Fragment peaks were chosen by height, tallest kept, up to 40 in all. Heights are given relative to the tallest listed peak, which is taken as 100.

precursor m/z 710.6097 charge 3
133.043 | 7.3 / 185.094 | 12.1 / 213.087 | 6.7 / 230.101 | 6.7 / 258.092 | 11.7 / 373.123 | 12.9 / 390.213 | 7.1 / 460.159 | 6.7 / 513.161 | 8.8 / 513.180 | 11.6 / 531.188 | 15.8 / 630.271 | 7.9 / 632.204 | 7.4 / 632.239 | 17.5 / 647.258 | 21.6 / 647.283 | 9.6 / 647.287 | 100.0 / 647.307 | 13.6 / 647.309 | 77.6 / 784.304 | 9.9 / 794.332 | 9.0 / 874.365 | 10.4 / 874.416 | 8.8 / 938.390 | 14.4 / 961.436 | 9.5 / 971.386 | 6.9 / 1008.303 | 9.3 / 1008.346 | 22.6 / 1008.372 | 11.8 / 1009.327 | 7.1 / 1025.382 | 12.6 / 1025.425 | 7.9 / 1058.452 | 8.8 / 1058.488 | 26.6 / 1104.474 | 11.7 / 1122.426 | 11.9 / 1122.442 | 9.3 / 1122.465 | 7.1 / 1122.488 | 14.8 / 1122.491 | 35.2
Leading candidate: DPC[Carbamidomethyl]SATC[Carbamidomethyl]TDPSGSM[Oxidation]PC[Carbamidomethyl]QSR (prob. 0.99)
PTMs: carbamidomethylation on C3, carbamidomethylation on C7, oxidation on M14 and carbamidomethylation on C16; Calculated mass: 2128.7918 Da; Precursor error: +7.2 ppm; Intensity explained: 53%; Cleavages seen: 11 of 18; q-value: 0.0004; Precursor neutral mass: 2128.807 Da; Residues the ladder does not order: D1-P2, C7-D9, G12-S13, P15-C16, Q17-R19
Explained peaks: 133.043 is imm C(cam); 185.094 is a2; 213.087 is b2; 230.101 is int PC[Carbamidomethyl]-CO; 258.092 is int PC[Carbamidomethyl]; 373.123 is b3; 390.213 is y3; 460.159 is b4; 513.180 is b5-H2O; 531.188 is b5; 630.271 is y5-NH3; 632.239 is b6; 647.287 is y5; 794.332 is y6; 938.390 is y8; 1008.346 is b9; 1008.372 is y9-NH3; 1025.425 is y9; 1058.488 is y10-CH4SO; 1104.474 is y10-H2O; 1122.465 is y10

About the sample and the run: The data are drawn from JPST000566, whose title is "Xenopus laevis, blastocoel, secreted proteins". Organism(s): Xenopus laevis. The proteins were cleaved with trypsin.